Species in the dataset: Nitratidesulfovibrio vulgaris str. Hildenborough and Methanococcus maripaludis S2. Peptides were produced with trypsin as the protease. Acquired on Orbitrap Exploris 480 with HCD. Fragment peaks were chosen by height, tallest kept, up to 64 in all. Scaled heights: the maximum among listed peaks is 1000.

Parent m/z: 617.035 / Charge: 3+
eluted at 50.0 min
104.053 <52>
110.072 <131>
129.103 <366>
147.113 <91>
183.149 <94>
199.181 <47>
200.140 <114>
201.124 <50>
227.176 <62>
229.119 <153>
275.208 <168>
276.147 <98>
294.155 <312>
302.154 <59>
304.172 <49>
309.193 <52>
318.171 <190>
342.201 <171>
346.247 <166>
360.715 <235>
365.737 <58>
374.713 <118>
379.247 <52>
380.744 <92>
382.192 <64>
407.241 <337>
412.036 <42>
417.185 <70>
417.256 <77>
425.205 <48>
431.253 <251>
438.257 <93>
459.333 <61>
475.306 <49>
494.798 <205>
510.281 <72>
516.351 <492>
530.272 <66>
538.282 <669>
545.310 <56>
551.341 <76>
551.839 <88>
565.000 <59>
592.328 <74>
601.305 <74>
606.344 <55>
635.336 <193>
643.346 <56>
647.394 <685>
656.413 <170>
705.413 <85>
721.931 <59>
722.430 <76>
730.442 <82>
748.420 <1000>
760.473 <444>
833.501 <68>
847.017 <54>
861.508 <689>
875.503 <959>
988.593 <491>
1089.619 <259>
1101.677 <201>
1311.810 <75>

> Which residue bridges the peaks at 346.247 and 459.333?
The spacing of 113.086 matches leucine or isoleucine (L/I), whose residue mass is 113.084.

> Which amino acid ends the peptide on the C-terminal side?
Lysine, K.

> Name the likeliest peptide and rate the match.
GVHIMPILLDLMGLAKK
Probability correct: 0.99

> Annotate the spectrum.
{"104.053": "imm M", "110.072": "imm H", "129.103": "a2", "147.113": "y1", "199.181": "int. IL-CO", "200.140": "int. AK", "201.124": "int. LD-CO", "227.176": "int. IL", "229.119": "int. LD", "275.208": "y2", "276.147": "b3-H2O", "294.155": "b3", "302.154": "int. LMG", "318.171": "b6(2+)", "342.201": "int. LLD", "346.247": "y3", "374.713": "b7(2+)", "379.247": "a4", "380.744": "y7(2+)", "382.192": "int. HIM", "407.241": "b4", "417.185": "int. DLMG", "431.253": "b8(2+)", "438.257": "y8(2+)", "459.333": "y4", "494.798": "y9(2+)", "516.351": "y5", "538.282": "b5", "545.310": "b10(2+)", "551.341": "y10(2+)", "551.839": "y10(2+) isotope", "565.000": "y15(3+)", "635.336": "b6", "647.394": "y6", "656.413": "y12(2+)", "721.931": "y13(2+)", "722.430": "y13(2+) isotope", "748.420": "b7", "760.473": "y7", "861.508": "b8", "875.503": "y8", "988.593": "y9", "1089.619": "b10", "1101.677": "y10", "1311.810": "y12"}